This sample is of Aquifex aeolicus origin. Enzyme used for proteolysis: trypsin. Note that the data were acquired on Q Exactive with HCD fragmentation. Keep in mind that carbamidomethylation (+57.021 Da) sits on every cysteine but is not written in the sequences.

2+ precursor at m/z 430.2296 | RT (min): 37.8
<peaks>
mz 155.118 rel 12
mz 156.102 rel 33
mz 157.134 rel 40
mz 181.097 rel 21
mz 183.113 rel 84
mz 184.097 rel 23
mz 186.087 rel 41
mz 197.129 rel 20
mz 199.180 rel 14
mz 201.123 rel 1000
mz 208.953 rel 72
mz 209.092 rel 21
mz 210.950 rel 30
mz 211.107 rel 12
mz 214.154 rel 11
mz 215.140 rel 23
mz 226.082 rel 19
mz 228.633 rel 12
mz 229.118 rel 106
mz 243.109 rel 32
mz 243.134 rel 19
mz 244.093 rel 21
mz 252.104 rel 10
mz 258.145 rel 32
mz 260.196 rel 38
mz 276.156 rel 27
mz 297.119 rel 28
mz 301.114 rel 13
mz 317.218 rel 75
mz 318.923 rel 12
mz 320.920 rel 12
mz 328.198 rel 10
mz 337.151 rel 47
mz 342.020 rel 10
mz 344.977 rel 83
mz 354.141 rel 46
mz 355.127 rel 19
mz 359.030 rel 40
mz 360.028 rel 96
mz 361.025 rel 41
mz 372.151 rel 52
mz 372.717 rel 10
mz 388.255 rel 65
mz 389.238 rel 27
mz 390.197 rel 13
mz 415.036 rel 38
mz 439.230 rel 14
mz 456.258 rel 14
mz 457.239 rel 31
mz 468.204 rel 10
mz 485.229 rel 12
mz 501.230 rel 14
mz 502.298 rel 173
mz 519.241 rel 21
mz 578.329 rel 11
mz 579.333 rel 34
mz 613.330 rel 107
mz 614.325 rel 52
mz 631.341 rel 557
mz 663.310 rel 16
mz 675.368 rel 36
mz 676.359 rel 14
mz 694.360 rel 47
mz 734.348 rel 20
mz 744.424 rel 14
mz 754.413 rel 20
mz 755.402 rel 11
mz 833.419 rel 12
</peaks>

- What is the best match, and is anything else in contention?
  DLENAGIK [firm, 99%]

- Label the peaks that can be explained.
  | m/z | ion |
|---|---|
| 186.087 | internal-NA |
| 201.123 | a2 |
| 211.107 | b2-H2O |
| 215.140 | internal-LE-CO |
| 226.082 | internal-EN-H2O |
| 229.118 | b2 |
| 243.109 | internal-NAG |
| 243.134 | internal-LE |
| 244.093 | internal-EN |
| 260.196 | y2 |
| 317.218 | y3 |
| 372.151 | internal-ENAG |
| 372.717 | y7^2 |
| 388.255 | y4 |
| 502.298 | y5 |
| 613.330 | y6-H2O |
| 631.341 | y6 |
| 744.424 | y7 |